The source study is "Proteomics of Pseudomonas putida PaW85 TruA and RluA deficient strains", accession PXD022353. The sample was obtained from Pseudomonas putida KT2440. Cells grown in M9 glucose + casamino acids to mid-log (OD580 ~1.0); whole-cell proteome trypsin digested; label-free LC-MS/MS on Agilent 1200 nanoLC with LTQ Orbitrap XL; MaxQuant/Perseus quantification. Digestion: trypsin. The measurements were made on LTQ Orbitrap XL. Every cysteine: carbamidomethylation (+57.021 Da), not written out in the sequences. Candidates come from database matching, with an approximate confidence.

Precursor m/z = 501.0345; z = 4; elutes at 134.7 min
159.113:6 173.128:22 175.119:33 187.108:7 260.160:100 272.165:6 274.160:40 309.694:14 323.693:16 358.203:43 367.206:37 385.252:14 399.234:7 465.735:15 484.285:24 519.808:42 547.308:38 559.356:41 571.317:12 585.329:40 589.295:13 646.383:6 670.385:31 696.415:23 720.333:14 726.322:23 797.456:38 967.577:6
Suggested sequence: HRGPVVSVMAGITHATLVR
Confidence: 99%
Precursor mass error: -0.6 ppm
Intensity explained: 63%
Bonds covered: 10 of 18
Protein match: Pyrroline-5-carboxylate reductase (proC, Q88GE6)
Location: 85-103
Organism: Pseudomonas putida
Annotated peaks: y(1) at 175.12, y(5) at 559.36, y(6) at 696.42, y(7) at 797.46, y(7) 2+ at 399.23, y(9) at 967.58, y(9) 2+ at 484.29, y(10) 2+ at 519.81, y(11) 2+ at 585.33, b(5) at 547.31, b(5) 2+ at 274.16, b(6) at 646.38, b(6) 2+ at 323.69, b(7) 2+ at 367.21, b(7)-H2O 2+ at 358.20, int VS-CO at 159.11, int VS at 187.11